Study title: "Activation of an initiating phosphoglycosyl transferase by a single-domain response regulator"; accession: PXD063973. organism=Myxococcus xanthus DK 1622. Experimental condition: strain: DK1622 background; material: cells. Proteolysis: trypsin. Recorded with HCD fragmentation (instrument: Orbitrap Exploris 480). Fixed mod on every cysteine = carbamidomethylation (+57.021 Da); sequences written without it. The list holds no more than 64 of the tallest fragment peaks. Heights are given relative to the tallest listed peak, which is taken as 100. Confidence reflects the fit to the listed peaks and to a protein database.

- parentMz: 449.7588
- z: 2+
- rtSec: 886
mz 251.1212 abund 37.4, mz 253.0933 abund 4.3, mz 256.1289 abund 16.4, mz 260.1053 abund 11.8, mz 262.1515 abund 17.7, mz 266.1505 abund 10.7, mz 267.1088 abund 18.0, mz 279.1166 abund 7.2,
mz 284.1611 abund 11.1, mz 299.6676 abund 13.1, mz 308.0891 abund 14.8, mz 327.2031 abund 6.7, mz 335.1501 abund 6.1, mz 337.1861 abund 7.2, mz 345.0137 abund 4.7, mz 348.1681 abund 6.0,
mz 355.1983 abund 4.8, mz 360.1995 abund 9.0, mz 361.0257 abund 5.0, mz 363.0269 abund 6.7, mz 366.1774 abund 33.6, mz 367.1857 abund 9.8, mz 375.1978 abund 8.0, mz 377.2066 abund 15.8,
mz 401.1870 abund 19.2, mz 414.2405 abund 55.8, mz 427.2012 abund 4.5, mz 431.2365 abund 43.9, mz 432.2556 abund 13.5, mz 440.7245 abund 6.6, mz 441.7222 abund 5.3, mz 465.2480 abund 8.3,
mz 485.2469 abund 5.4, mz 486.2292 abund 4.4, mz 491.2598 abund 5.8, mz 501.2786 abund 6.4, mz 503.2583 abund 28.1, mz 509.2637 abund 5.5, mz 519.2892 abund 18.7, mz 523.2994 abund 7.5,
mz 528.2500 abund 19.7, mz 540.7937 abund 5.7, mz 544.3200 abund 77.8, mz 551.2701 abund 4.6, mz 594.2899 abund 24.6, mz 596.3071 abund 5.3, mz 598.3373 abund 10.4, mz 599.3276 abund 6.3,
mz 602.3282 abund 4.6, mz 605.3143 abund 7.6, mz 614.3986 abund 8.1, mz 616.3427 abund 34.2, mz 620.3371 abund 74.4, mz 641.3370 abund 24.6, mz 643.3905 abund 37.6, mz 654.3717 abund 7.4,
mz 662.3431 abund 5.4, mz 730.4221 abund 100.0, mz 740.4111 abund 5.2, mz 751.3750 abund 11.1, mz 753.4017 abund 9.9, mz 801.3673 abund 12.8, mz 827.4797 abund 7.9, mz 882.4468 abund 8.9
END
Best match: APSVLANAR
Est. probability: 99%
Modified residues: none
Formula: C38H67N13O12
Monoisotopic mass: 897.5032 Da
Intensity explained: 37%
Bonds covered: 6 of 8
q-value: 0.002
From protein: Cell division protein FtsZ (ftsZ, Q1D0T7)
Residues: 338-346
Peptide ends: one end was not made by the enzyme
Stretches of unproven order: N7-R9
Fragment assignments:
- b3, 256.1289
- internal PSV-H2O, 266.1505
- internal PSV, 284.1611
- a4, 327.2031
- b4-H2O, 337.1861
- b4, 355.1983
- y3, 360.1995
- y8^2+, 414.2405
- y4, 431.2365
- y5, 544.3200
- y6, 643.3905
- y7, 730.4221
- y8, 827.4797